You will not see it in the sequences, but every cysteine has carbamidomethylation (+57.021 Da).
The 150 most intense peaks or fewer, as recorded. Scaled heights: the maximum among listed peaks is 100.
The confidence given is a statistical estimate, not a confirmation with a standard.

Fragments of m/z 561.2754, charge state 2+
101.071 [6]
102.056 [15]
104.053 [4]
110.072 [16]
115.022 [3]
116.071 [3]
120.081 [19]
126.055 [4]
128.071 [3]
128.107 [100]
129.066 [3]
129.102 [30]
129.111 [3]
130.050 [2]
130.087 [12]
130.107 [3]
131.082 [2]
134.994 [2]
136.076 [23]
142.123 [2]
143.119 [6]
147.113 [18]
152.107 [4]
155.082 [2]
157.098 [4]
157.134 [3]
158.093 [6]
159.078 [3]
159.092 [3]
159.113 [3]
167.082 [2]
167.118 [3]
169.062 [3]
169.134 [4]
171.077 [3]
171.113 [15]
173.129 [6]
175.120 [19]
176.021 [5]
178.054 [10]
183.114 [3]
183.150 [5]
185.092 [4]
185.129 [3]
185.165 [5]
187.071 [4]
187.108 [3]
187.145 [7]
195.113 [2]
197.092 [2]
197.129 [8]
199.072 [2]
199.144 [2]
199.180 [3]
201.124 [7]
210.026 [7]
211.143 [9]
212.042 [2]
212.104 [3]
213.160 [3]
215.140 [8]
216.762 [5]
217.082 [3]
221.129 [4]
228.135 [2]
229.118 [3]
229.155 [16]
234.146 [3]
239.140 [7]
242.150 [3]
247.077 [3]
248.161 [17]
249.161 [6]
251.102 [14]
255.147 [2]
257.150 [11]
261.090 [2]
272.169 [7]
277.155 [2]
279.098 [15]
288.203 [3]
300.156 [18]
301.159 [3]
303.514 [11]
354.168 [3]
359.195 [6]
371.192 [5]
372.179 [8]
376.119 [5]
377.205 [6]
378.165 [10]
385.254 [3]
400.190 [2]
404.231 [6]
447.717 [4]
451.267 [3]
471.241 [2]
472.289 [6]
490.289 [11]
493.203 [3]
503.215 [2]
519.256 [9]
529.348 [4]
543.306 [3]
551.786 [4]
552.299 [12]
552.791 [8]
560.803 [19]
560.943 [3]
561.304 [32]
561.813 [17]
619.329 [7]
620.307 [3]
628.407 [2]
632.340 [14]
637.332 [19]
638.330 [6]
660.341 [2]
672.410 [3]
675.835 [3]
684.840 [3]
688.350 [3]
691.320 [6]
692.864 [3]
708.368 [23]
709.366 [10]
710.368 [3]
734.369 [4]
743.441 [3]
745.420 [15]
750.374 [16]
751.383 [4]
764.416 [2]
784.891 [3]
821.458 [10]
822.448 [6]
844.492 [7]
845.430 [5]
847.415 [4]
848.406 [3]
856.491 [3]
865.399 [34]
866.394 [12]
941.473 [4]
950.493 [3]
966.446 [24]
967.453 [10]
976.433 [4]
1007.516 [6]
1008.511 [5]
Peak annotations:
- a1, 128.107
- y7, 865.399
- y1-H2O, 129.102
- y8, 966.446
- y1, 147.113
- y2, 248.161
- a2, 229.155
- y6, 750.374
- immonium E, 102.056
- y1-NH3, 130.087
- b2, 257.150
- y4, 490.289
- y8 M+1, 967.453
- b3, 372.179
- y5, 619.329
- b2-H2O, 239.140
- y3-H2O, 359.195
- y3, 377.205
- internal DME, 376.119
- y6 M+1, 751.383
- immonium M, 104.053
- b3-H2O, 354.168
- a1 M+1, 129.111
- b4, 503.215
Likeliest peptide: (ac)-LTDMELETK
How sure: 0.85
Not ruled out: -
Elemental formula: C47H80N10O19S
Calculated mass: 1120.5322 Da
Explained intensity: 33%
Backbone bonds with an ion: 8 of 8
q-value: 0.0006
Protein: PspA/IM30 family protein (KB449_21310, A0ABT6TKY6)
Observed mass: 1120.536 Da
Order not fixed by the main ion series: none

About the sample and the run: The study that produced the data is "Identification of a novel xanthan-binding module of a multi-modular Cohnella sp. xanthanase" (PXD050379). The sample is from Cohnella sp. Culture supernatants in LDS buffer, short NuPAGE run, in-gel trypsin digestion; nanoLC C18 110 min gradient on Q Exactive HF-X, positive DDA HCD; MaxQuant LFQ. Sample conditions: strain: 56 VKM B-36720; genome: JAZDQE000000000; material: culture supernatant (secretome); extract: in-gel tryptic digest. Proteolytic enzyme: trypsin. Fragmented using HCD.